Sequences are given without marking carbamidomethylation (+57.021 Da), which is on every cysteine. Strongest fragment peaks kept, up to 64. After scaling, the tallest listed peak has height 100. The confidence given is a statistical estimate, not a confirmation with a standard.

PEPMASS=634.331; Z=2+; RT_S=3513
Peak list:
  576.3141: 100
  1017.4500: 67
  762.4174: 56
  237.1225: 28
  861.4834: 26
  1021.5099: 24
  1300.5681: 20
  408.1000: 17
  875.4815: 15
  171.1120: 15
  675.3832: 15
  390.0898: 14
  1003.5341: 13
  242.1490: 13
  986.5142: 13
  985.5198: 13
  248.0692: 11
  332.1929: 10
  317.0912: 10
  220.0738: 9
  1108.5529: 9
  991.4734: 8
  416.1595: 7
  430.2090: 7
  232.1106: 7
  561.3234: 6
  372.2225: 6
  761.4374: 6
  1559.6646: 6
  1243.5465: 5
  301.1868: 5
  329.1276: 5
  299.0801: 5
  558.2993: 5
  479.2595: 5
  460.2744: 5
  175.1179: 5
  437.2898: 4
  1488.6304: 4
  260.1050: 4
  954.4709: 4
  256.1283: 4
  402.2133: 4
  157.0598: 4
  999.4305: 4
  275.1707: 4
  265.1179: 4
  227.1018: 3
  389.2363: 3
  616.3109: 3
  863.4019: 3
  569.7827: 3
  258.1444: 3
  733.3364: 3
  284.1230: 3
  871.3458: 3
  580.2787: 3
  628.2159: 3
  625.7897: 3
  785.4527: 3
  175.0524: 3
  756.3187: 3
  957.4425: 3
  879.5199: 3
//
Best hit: TYQNSLTALEK (secure, 99%)
Chemical formula: C55H90N14O20
Intensity explained: 17%
Cleavages seen: 6 of 10
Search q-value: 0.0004
Neutral mass: 1266.647 Da
Peak annotations: {"a2+": 237.1225, "y2-H2O+": 258.1444, "b2+": 265.1179, "y7-H2O++": 372.2225, "y3+": 389.2363, "y4+": 460.2744, "y5+": 561.3234, "y7+": 761.4374, "y8+": 875.4815, "y9-H2O+": 985.5198, "y9-NH3+": 986.5142, "y9+": 1003.5341}
Another precursor seems to contribute: CSCVSVPFGGAK, charge 2, m/z 634.79; its peaks: b2+ 248.0692, y3+ 275.1707, y4+ 332.1929, b3+ 408.1000, y5+ 479.2595, y6+ 576.3141, y7+ 675.3832, y9+ 861.4834, y10+ 1021.5099

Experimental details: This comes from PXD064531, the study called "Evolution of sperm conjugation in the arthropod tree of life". Experimental condition: organism: Cuerna striata; material: spermatostyles (pooled from several males); extract: SDS-PAGE gel slice, in-gel tryptic digest; fraction: gel slice 3. Proteins were digested with trypsin. The instrument in this experiment was Orbitrap Fusion Lumos.